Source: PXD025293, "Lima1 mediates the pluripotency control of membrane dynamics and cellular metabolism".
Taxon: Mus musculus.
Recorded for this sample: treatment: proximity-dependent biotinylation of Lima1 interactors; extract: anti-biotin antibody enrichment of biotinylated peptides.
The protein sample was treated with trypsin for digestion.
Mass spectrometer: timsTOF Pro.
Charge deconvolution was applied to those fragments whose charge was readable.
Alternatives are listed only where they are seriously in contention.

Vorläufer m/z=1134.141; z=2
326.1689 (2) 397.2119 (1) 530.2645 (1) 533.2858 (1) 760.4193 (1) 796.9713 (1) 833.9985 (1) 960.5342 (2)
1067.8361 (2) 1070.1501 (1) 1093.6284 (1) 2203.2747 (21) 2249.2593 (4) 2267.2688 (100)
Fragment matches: 533.2858 is y5, 796.9713 is y14^2, 326.1689 is b3-H2O, 2267.2688 is p
Peptide call: ELTLM(+15.99)ALHM(+15.99)IPLILLTTSPK (prob. 0.60); alternatively another sequence or form (prob. 0.40)